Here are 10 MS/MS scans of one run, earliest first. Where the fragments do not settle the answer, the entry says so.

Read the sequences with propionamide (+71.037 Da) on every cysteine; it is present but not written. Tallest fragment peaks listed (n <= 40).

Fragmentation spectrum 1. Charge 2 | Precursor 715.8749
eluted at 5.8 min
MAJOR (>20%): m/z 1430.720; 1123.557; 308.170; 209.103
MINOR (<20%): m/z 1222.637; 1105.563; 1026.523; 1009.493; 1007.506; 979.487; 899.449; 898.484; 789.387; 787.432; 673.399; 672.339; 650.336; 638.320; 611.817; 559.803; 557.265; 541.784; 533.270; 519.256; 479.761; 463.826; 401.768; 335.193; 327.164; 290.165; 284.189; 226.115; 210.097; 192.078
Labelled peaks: 335.193 y3; 650.336 y6; 1026.523 y9; 1123.557 y10; 1222.637 y11; 611.817 y11++; 209.103 b2; 308.170 b3; 1009.493 y9-NH3; 1105.563 y10-H2O; 290.165 b3-H2O; 1430.720 precursor; 327.164 int(PQT)
Sequences that fit:
1. AHVPQTFTVDSTK | strong

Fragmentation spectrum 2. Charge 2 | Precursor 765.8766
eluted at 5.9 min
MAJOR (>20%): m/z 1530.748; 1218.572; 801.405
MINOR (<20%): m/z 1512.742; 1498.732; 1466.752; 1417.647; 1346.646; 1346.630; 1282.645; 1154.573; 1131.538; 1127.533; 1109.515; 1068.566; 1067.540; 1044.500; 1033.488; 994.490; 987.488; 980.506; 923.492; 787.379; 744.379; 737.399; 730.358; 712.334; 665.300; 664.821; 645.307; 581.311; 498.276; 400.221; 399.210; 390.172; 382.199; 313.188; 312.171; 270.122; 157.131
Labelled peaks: 399.210 y3; 498.276 y4; 645.307 y5; 744.379 y6; 801.405 y7; 987.488 y8; 1044.500 y9; 1131.538 y10; 1218.572 y11; 1346.630 y12; 1417.647 y13; 313.188 b3; 400.221 b4; 730.358 b7; 787.379 b8; 1033.488 b10; 923.492 y8-CH4SO; 980.506 y9-CH4SO; 1067.540 y10-CH4SO; 1154.573 y11-CH4SO; 664.821 y12-H2O++; 665.300 y12-NH3++; 712.334 b7-H2O; 157.131 a2; 1530.748 precursor
Sequences that fit:
1. LAQSSGWGVM(+15.99)VSHR | very strong

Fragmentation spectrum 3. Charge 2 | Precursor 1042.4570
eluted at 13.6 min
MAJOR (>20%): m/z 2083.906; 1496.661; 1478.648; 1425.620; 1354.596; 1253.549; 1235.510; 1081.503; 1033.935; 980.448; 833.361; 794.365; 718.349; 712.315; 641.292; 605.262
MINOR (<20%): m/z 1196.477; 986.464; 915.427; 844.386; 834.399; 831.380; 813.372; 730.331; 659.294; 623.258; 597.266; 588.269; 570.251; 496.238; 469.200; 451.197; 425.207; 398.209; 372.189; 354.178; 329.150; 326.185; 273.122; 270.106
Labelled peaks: 605.262 y5; 718.349 y6; 833.361 y7; 980.448 y8; 1081.503 y9; 1253.549 y11; 1354.596 y12; 1425.620 y13; 1496.661 y14; 273.122 b4; 372.189 b5; 588.269 b7; 659.294 b8; 730.331 b9; 831.380 b10; 1235.510 y11-H2O; 1478.648 y14-H2O; 354.178 b5-H2O; 469.200 b6-H2O; 570.251 b7-H2O; 641.292 b8-H2O; 712.315 b9-H2O; 813.372 b10-H2O; 1033.935 precursor-NH3++; 2083.906 precursor
Sequences that fit:
1. GTGGVDTAATGDTFDISNNDR | very strong

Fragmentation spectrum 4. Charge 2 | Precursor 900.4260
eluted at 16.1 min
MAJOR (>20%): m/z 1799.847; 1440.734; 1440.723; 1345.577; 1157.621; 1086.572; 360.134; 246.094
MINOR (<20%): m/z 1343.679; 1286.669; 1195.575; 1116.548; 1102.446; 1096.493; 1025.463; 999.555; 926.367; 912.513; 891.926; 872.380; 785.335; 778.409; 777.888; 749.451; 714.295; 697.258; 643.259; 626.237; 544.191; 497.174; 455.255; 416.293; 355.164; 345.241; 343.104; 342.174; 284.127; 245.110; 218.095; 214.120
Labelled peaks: 416.293 y4; 749.451 y7; 912.513 y8; 999.555 y9; 1086.572 y10; 1157.621 y11; 1286.669 y12; 1343.679 y13; 1440.734 y14; 777.888 y15++; 246.094 b2; 360.134 b3; 643.259 b6; 714.295 b7; 343.104 b3-NH3; 497.174 b5-NH3; 697.258 b7-NH3; 218.095 a2; 891.926 precursor-NH3++; 284.127 int(PGE); 355.164 int(PGEA)
Sequences that fit:
1. CANPGEASSYYAVAVVK | strong

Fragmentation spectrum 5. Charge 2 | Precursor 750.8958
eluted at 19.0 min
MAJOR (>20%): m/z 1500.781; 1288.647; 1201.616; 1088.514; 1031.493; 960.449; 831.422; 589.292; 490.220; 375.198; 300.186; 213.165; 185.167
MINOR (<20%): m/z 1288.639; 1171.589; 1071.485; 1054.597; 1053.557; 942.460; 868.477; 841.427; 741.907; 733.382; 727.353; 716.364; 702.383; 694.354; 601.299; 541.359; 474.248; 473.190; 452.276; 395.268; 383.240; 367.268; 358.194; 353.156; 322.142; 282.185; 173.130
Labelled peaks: 375.198 y4; 490.220 y5; 589.292 y6; 702.383 y7; 831.422 y8; 960.449 y9; 1031.493 y10; 1088.514 y11; 1201.616 y12; 601.299 y12++; 1288.639 y13; 694.354 y14++; 300.186 b3; 473.190 y5-NH3; 942.460 y9-H2O; 1071.485 y11-NH3; 282.185 b3-H2O; 395.268 b4-H2O; 185.167 a2; 741.907 precursor-H2O++; 1500.781 precursor
Sequences that fit:
1. LVSIGAEEIVDGNGK | very strong

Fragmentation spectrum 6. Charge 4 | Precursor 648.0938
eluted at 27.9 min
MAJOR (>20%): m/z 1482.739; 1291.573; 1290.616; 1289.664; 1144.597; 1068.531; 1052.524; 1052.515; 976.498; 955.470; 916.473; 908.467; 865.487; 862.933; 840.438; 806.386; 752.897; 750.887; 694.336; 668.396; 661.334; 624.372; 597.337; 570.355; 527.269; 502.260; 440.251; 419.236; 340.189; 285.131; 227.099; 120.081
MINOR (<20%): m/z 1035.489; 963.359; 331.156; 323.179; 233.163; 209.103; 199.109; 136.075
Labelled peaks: 661.334 y5; 976.498 y8; 1144.597 y10; 806.386 y14++; 862.933 y15++; 1068.531 y19++; 624.372 b6; 908.467 b17++; 597.337 y5-CH4SO; 340.189 int(IPE); 440.251 int(PDKV)
Sequences that fit:
1. LPDKVAIQLNDTHPAMAIPELM(+15.99)R | moderate
2. LPDKVAIQLNDTHPAM(+15.99)AIPELMR | very weak
These differ only in where the modification sits.

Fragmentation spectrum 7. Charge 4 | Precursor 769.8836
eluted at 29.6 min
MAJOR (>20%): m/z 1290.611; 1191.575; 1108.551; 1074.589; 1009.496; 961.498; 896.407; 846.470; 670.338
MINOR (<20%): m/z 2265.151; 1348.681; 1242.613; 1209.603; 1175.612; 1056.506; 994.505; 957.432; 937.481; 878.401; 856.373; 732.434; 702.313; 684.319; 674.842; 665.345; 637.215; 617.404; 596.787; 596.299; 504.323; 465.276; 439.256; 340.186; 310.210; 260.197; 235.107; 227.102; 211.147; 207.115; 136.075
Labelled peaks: 260.197 y2; 684.319 y6; 896.407 y8; 1009.496 y9; 1348.681 y12; 674.842 y12++; 235.107 b2; 1290.611 b11; 878.401 y8-H2O; 957.432 b8-CH4SO; 207.115 a2; 310.210 int(IVP); 340.186 int(PEI); 439.256 int(PIVE); 136.075 immonium Y
Sequences that fit:
1. YASICQM(+15.99)HGIVPIVEPEILPDGDHDLK | strong

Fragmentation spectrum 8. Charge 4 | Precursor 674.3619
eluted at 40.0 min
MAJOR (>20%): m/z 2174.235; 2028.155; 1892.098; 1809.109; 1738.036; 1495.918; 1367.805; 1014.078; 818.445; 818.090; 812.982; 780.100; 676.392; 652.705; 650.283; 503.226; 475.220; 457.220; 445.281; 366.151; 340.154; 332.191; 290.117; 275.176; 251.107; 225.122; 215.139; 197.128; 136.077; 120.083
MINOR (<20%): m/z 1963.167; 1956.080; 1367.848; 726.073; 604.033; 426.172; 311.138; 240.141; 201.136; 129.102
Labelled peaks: 275.176 y3; 332.191 y4; 445.281 y5; 1367.805 y13; 1495.918 y14; 812.982 y15++; 1738.036 y16; 1809.109 y17; 1956.080 y18; 652.705 y18+++; 1014.078 y19++; 676.392 y19+++; 2174.235 y20; 129.102 y1-H2O; 225.122 b2-H2O; 340.154 b3-H2O; 650.283 b5-H2O; 215.139 a2; 290.117 int(AM(+15.99)A); 311.138 int(YF); 366.151 int(FAM(+15.99)); 120.083 immonium F; 136.077 immonium Y
Sequences that fit:
1. ELDYFAM(+15.99)ALEKPQRPFLAILGGAK | strong

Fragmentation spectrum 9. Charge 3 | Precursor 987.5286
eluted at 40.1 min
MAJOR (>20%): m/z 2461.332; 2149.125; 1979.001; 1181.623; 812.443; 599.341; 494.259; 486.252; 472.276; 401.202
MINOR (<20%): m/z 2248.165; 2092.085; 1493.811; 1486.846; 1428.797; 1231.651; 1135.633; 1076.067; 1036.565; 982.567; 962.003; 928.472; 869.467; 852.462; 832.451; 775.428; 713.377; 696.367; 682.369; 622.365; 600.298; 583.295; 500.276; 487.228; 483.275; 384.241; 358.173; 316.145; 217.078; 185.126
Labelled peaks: 494.259 y4; 622.365 y5; 1036.565 y9; 1135.633 y10; 775.428 y14++; 1979.001 y19; 2092.085 y20; 2149.125 y21; 2248.165 y22; 1181.623 y23++; 2461.332 y24; 185.126 b2; 401.202 b4; 500.276 b5; 599.341 b6; 713.377 b7; 812.443 b8; 869.467 b9; 982.567 b10; 696.367 b7-NH3; 852.462 b9-NH3; 472.276 a5
Sequences that fit:
1. AITDVVNVGIGGSDLGPLM(+15.99)VTEALKPYSK | strong

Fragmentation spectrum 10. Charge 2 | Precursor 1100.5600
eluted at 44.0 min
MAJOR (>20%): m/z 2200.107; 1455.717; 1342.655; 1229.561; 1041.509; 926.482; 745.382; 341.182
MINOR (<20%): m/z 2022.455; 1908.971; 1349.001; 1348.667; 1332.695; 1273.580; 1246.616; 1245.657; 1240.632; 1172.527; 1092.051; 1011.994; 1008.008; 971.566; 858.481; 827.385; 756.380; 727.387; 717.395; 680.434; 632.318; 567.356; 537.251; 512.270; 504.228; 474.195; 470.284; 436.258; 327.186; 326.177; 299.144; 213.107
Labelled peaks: 756.380 y6; 926.482 y8; 1041.509 y9; 1172.527 y10; 1229.561 y11; 1342.655 y12; 1455.717 y13; 1908.971 y17; 632.318 b6; 745.382 b7; 858.481 b8; 971.566 b9; 727.387 b7-H2O; 717.395 a7; 1092.051 precursor-NH3++; 341.182 int(PDK); 567.356 int(PDKII); 680.434 int(PDKIII)
Sequences that fit:
1. AGYPDKIIIGMDVAASEFFR | strong

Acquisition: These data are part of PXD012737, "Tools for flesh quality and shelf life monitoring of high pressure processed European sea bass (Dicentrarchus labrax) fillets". The material is from Dicentrarchus labrax. Recorded for this sample: run type: pooled QC. Proteins were digested with trypsin. The spectra were recorded on TripleTOF 5600.